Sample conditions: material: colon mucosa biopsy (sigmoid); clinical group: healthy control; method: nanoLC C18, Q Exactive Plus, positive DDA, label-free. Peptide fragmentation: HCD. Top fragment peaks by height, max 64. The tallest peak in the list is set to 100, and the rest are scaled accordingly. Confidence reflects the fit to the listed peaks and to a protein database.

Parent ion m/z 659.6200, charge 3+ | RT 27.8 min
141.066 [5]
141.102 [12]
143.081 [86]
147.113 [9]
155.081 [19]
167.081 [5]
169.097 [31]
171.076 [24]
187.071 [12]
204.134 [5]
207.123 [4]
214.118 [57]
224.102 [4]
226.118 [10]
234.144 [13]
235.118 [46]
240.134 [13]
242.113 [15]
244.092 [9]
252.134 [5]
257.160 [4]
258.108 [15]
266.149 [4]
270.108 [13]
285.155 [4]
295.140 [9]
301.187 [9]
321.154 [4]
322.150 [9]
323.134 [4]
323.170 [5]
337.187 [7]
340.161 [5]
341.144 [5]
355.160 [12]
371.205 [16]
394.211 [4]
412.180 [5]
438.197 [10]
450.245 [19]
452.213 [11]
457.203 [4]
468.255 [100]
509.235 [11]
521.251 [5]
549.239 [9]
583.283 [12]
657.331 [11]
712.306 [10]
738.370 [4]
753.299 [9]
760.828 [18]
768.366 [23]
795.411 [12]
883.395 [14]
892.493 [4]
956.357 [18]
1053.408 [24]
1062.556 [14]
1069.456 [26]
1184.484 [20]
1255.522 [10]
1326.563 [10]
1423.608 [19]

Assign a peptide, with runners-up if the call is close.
{"AAAADGPPAADGEDGQDPHSK": "99%"}

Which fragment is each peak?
{"147.113": "y1", "234.144": "y2", "371.205": "y3", "468.255": "y4", "583.283": "y5", "768.366": "y7", "883.395": "y8", "1069.456": "y10", "1184.484": "y11", "1255.522": "y12", "1326.563": "y13", "1423.608": "y14", "712.306": "y14 2+", "760.828": "y15 2+", "143.081": "b2", "214.118": "b3", "285.155": "b4", "457.203": "b6", "450.245": "y4-H2O", "226.118": "y4-NH3 2+", "257.160": "a4", "141.102": "internal-PA-CO", "155.081": "internal-GP", "169.097": "internal-PA", "187.071": "internal-AD", "207.123": "internal-PH-CO", "235.118": "internal-PH", "240.134": "internal-PAA", "244.092": "internal-QD", "252.134": "internal-GPP", "258.108": "internal-AAD", "266.149": "internal-PPA", "270.108": "internal-DGP", "322.150": "internal-PHS", "323.170": "internal-GPPA", "337.187": "internal-PPAA", "341.144": "internal-QDP", "355.160": "internal-PAAD", "412.180": "internal-PAADG", "452.213": "internal-PPAAD", "509.235": "internal-PPAADG"}

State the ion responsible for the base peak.
The signal at m/z 468.255 is annotated y4: the last 4 residues (PHSK), charge 1+.

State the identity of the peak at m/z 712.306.
The m/z 712.306 peak is y14 2+, meaning the last 14 residues (PAADGEDGQDPHSK), charge 2+.

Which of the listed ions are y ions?
y1, y2, y3, y4, y5, y7, y8, y10, y11, y12, y13, y14 and y15.

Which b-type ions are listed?
b2, b3, b4 and b6.